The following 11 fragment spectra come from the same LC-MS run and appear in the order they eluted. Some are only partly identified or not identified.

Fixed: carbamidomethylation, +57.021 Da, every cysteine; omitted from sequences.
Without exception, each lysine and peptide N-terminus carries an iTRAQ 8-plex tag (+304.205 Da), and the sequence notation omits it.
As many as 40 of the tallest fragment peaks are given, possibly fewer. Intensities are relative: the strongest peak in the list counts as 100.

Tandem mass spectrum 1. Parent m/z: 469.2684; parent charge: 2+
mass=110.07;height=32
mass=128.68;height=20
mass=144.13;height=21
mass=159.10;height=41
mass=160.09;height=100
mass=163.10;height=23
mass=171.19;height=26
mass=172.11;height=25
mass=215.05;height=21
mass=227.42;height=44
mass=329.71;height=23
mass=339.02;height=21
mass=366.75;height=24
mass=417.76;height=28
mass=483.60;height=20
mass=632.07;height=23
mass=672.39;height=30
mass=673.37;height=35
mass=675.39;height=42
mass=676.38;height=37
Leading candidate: no confident match
Observed mass: 936.522 Da

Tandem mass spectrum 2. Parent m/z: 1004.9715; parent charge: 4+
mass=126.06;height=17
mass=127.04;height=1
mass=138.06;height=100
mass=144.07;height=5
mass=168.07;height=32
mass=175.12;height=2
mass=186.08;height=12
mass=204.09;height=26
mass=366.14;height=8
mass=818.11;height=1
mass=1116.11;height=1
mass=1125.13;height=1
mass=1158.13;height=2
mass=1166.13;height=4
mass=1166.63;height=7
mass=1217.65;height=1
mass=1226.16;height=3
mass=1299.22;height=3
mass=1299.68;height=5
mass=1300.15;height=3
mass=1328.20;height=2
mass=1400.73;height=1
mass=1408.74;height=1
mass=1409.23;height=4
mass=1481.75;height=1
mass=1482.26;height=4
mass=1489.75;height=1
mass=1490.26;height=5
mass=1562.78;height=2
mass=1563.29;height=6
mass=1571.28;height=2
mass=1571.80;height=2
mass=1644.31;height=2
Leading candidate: not identified
Observed mass: 4015.857 Da

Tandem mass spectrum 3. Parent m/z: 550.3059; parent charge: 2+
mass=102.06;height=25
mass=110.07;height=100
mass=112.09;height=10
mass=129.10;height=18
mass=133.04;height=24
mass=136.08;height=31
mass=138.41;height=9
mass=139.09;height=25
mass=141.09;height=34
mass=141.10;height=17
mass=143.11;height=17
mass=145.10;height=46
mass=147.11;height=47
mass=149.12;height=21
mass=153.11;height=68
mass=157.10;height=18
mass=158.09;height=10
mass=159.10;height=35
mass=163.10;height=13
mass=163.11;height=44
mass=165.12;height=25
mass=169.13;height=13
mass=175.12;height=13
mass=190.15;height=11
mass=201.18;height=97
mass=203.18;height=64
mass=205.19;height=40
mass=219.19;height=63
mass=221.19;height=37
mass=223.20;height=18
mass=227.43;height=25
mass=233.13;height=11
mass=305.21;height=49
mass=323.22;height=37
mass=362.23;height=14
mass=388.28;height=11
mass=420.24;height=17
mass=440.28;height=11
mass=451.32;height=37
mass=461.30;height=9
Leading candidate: no confident match
Observed mass: 1098.597 Da

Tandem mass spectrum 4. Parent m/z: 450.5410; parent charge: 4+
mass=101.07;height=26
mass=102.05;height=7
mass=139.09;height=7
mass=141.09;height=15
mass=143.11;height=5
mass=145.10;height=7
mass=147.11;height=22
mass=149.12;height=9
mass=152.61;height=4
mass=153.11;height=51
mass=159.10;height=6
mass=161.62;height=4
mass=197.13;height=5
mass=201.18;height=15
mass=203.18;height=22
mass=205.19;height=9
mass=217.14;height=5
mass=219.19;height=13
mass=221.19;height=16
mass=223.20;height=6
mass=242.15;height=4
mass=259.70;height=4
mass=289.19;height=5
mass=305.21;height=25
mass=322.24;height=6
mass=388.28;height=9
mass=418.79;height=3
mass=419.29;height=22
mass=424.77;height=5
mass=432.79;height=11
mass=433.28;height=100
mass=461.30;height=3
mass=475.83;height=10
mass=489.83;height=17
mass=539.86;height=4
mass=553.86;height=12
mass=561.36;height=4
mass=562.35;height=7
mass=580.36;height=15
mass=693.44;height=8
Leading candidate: QKLQLEK - tentative / QKIQLEK - doubtful
Mass alone cannot separate the I and L versions.
Observed mass: 1798.135 Da
Peak assignments, taking the likeliest candidate:
101.07  Imm-Q
102.05  Imm-E
305.21  whole tag
424.77  b2-NH3²⁺
433.28  b2²⁺
489.83  b3²⁺
553.86  b4²⁺
562.35  y2-H2O
580.36  y2
693.44  y3

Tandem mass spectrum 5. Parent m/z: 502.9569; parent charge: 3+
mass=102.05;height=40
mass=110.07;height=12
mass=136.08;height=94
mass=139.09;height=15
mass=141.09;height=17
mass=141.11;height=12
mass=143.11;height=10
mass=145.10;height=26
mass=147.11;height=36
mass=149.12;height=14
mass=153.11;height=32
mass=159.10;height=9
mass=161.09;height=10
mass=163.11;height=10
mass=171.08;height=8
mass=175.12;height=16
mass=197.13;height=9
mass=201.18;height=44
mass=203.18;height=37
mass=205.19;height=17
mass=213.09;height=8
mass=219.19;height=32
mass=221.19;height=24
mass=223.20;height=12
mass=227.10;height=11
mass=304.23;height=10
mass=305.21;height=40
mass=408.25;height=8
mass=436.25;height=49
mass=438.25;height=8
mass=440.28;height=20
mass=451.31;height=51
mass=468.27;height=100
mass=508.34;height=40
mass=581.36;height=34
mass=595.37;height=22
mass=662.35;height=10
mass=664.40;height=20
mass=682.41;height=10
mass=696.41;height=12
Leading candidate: YLTETSGK - confident
PTMs: only the fixed ones; Molecular formula: C53[13C]14H111N15[15N]2O21; Theoretical neutral mass: 1505.8551 Da; Observed mass: 1505.849 Da
Peak assignments:
102.05  Imm-E
136.08  Imm-Y
305.21  whole tag
440.28  a1
451.31  y1
468.27  b1
508.34  y2
581.36  b2
595.37  y3
664.40  b3-H2O
682.41  b3
696.41  y4

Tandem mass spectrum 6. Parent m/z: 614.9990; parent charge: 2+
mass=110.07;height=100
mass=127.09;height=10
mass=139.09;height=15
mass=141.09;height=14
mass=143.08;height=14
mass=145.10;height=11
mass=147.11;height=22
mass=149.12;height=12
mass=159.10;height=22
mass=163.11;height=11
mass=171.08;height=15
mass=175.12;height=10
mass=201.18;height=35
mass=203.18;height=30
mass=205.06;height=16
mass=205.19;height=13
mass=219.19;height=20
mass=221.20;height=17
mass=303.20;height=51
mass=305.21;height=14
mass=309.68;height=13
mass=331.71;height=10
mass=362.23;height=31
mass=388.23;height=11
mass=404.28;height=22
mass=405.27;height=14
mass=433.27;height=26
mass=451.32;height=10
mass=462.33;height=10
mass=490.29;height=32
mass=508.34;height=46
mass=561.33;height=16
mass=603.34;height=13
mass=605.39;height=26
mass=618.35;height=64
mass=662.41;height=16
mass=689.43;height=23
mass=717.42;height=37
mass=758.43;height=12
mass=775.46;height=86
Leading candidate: none found
Observed mass: 1227.983 Da

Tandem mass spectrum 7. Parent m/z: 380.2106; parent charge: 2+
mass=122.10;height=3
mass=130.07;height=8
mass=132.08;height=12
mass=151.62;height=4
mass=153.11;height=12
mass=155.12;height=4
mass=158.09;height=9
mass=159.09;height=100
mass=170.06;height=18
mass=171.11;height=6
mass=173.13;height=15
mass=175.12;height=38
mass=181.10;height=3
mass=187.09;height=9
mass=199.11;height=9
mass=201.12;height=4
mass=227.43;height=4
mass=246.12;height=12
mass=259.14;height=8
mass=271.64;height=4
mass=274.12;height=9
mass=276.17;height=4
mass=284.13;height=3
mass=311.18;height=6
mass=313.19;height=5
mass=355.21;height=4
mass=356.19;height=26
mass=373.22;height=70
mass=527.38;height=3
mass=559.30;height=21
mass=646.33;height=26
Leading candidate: unassigned
Observed mass: 758.407 Da

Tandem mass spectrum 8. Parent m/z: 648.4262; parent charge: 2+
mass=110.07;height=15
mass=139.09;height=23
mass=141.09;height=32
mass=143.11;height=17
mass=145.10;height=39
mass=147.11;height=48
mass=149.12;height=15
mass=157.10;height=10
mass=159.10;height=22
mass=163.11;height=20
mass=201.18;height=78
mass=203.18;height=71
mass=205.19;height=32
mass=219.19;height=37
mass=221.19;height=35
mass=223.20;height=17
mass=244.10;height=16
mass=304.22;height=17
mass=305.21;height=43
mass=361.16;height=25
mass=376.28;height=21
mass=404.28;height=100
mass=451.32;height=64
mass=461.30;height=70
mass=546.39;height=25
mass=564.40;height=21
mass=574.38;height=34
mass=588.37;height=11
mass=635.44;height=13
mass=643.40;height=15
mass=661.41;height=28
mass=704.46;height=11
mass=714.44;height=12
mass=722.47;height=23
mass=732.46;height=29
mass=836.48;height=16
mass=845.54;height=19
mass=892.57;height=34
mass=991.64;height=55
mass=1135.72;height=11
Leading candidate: VGISALK - fairly confident
PTMs: only the fixed ones; Molecular formula: C45[13C]14H106N14[15N]2O15; Theoretical neutral mass: 1294.8434 Da; Observed mass: 1294.838 Da
Peak assignments:
305.21  whole tag
376.28  a1
404.28  b1
451.32  y1
461.30  b2
546.39  a3
564.40  y2
574.38  b3
635.44  y3
643.40  b4-H2O
661.41  b4
704.46  y4-H2O
714.44  b5-H2O
722.47  y4
732.46  b5
845.54  b6
892.57  y6

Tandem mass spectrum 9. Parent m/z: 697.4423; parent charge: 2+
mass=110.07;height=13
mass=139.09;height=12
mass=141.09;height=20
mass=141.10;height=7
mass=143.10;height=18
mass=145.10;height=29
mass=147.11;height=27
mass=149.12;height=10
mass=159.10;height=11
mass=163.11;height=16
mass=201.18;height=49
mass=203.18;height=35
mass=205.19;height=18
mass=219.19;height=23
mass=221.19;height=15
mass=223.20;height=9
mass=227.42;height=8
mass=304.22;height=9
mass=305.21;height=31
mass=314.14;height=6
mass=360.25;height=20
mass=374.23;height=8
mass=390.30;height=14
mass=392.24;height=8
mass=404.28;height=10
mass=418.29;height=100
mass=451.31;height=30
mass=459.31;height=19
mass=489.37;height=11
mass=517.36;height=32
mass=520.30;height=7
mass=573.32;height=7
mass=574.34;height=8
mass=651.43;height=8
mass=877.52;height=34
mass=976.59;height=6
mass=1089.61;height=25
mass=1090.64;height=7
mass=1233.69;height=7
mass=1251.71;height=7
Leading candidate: LVPESLK - tentative
Observed mass: 1392.870 Da
Peak assignments:
305.21  whole tag
390.30  a1
418.29  b1
451.31  y1
489.37  a2
517.36  b2
651.43  y3
877.52  y5
976.59  y6

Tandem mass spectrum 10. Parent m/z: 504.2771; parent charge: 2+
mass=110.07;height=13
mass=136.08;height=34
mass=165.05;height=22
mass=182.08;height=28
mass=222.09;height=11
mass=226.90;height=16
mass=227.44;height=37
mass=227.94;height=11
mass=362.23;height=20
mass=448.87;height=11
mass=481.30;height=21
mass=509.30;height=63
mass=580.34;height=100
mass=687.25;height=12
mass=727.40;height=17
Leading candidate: not identified
Observed mass: 1006.540 Da

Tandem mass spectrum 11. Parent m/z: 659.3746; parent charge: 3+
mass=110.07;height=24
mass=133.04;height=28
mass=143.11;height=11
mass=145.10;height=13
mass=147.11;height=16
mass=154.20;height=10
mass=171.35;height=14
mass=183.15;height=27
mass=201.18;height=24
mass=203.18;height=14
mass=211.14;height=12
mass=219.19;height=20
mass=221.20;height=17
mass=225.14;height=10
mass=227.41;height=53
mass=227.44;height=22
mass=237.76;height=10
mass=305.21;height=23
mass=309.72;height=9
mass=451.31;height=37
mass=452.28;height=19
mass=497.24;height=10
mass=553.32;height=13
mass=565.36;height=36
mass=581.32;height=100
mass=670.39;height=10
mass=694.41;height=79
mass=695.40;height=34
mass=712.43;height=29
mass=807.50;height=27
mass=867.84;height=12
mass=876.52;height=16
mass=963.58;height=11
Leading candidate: FELLCSPLFNK - fairly confident
PTMs: only the fixed ones; Molecular formula: C78[13C]14H146N20[15N]2O23S; Theoretical neutral mass: 1975.1062 Da; Observed mass: 1975.102 Da
Peak assignments:
133.04  Imm-C(cam)
183.15  internal PL-CO
211.14  internal PL
305.21  whole tag
451.31  y1
452.28  b1
553.32  a2
565.36  y2
581.32  b2
694.41  b3
695.40  y3-NH3
712.43  y3
807.50  b4

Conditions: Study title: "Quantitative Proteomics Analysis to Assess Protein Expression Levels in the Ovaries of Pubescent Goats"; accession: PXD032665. Material from Capra hircus was analysed. The sample: strain: Anhui white goat; material: ovary; itraq mix: prepubertal and pubertal ovaries. The proteins had been digested by trypsin. Mass spectrometer: Q Exactive HF.